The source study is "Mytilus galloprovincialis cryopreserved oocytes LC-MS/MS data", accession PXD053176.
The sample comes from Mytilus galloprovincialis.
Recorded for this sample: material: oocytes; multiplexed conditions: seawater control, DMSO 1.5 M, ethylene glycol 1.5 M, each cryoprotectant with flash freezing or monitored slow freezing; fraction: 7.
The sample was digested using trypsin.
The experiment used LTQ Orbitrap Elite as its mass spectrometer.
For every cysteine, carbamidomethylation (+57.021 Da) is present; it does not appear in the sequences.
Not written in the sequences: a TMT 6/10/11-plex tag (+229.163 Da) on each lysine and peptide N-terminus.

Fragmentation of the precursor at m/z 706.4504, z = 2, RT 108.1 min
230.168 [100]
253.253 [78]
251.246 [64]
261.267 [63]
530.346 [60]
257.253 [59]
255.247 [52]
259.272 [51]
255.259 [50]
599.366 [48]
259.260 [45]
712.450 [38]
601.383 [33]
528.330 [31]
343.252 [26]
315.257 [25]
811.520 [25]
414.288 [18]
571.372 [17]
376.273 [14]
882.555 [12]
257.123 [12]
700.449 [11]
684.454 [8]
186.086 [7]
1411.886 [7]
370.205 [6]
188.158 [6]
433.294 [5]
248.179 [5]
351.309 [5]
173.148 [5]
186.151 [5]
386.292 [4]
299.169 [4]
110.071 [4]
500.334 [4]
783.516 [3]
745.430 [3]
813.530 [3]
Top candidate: IANAIVAPGK
Chance of being right: 0.99
Lower-ranked matches: none close
Chemical formula: C59[13C]8H116N14[15N]2O16; Theoretical neutral mass: 1410.8964 Da; Precursor error: -7.2 ppm; Intensity explained: 50%; Backbone bonds with an ion: 9 of 9; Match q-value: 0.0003; Stretches of unproven order: none
Explained peaks:
230.168  intact tag
257.123  int(ANA)
299.169  int(NAI)
315.257  a1
343.252  b1
370.205  int(ANAI)
376.273  y1
386.292  a2
414.288  b2
433.294  y2
500.334  a3
528.330  b3
530.346  y3
571.372  a4
599.366  b4
601.383  y4
684.454  a5
700.449  y5
712.450  b5
811.520  b6
813.530  y6
882.555  b7
1411.886  prec